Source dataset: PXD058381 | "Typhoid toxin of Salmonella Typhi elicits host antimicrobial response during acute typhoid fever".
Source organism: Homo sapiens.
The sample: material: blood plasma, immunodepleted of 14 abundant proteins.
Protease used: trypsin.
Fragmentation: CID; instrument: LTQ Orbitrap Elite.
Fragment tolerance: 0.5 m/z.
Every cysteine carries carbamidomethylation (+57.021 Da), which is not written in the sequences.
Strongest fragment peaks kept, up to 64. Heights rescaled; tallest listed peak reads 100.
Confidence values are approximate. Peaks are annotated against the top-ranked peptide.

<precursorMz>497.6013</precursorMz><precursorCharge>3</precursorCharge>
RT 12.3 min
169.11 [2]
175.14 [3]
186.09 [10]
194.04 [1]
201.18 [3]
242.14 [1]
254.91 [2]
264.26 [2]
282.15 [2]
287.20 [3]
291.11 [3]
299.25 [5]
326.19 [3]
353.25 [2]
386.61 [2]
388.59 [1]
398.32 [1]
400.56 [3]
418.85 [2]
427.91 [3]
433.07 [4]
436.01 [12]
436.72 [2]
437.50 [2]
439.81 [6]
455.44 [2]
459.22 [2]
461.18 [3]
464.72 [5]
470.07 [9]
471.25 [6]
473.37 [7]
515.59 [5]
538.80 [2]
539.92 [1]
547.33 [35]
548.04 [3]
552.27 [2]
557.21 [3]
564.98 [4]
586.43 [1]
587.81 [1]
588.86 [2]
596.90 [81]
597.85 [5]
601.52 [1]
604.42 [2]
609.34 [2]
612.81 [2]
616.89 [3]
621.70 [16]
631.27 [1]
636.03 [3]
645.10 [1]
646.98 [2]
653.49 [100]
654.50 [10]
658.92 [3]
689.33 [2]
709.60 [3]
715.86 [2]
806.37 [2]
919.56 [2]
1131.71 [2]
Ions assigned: 175.14 [y1 +R], 547.33 [y8 2+], 596.90 [y9 2+ +V], 653.49 [y10 2+ +I], 436.01 [y10 3+], 186.09 [b2 +GQ], 299.25 [b3 +I], 658.92 [b11 2+], 169.11 [b2-NH3], 282.15 [b3-NH3]
Candidate: GQIVFM(+15.99)NREPKR (firm)
Calculated monoisotopic mass: 1489.7824 Da
Mass error: -0.2 ppm
Cleavages seen: 4 of 11
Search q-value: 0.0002
Observed mass: 1489.782 Da
Order not fixed by the main ion series: G1-Q2, F5-K11